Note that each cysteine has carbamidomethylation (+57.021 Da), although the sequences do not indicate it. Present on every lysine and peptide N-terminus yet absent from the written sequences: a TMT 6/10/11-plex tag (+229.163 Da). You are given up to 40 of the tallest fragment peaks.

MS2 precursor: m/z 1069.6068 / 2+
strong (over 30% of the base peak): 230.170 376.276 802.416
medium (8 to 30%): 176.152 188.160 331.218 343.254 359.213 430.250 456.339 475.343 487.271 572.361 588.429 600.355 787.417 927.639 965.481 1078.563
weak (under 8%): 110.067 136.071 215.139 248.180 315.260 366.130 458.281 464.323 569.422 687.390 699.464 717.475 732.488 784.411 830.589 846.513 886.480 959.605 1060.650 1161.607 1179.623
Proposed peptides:
1. EAGISDYLTIEELVK (confidence 0.99)
Precursor error: +3.1 ppm | Matched intensity: 74% | Backbone bonds with an ion: 14 of 14 | Taxon: Homo sapiens | Observed mass: 2137.199 Da | Order taken from the database: none
Labelled peaks: 230.170 -> cleaved tag, 376.276 -> y(1), 802.416 -> b(6), 487.271 -> b(3), 359.213 -> b(1), 965.481 -> b(7), 430.250 -> b(2), 331.218 -> a(1), 1078.563 -> b(8), 600.355 -> b(4), 572.361 -> a(4), 588.429 -> y(3), 475.343 -> y(2), 1161.607 -> b(9)-18, 717.475 -> y(4), 687.390 -> b(5), 215.139 -> LT internal, 846.513 -> y(5), 959.605 -> y(6), 1179.623 -> b(9), 1060.650 -> y(7), 366.130 -> SDY internal, 699.464 -> y(4)-18, 784.411 -> b(6)-18

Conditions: In terms of species, the sample is from Homo sapiens. Cleaved with trypsin. Data were collected on Q Exactive.